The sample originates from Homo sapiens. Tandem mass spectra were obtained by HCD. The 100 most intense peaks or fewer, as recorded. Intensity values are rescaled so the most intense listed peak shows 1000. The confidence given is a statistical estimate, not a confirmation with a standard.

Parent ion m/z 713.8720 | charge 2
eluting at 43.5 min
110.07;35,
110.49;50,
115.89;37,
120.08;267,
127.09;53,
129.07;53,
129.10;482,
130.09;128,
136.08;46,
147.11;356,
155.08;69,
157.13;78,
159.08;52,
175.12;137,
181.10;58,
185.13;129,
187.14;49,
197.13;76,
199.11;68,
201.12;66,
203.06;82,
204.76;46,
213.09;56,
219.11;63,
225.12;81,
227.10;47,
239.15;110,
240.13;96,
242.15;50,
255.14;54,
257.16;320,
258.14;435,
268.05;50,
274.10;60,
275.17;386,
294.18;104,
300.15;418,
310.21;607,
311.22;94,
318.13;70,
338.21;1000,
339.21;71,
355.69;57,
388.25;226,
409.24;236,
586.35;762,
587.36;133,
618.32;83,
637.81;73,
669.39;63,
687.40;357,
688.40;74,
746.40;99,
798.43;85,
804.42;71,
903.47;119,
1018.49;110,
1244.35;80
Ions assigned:
147.11,y1 +K
275.17,y2 +Q
388.25,y3 +I
586.35,y5 +PT
687.40,y6 +T
903.47,y8 +SE
1018.49,y9 +D
225.12,b2 +(-17.03)-QL
338.21,b3 +I
409.24,b4 +A
129.10,y1-H2O
130.09,y1-NH3
257.16,y2-H2O
258.14,y2-NH3
669.39,y6-H2O
798.43,y7-H2O
197.13,a2
310.21,a3
157.13,int. IA-CO
181.10,int. TP-H2O
185.13,int. IA
199.11,int. TP
203.06,int. DS
242.15,int. IQ
274.10,int. ADS
300.15,int. IAD
318.13,int. SET
311.22,a3 iso1
339.21,b3 iso1
587.36,y5 iso1
688.40,y6 iso1
ID: (-17.03)-QLIADSETPTIQK [confident]
Molecular formula: C62H103N15O23
Monoisotopic mass: 1425.7351 Da
Explained intensity: 78%
From protein: Tumor necrosis factor ligand superfamily member 13B (TNFSF13B, Q9Y275)
Protein positions: 148-160
Organism: Homo sapiens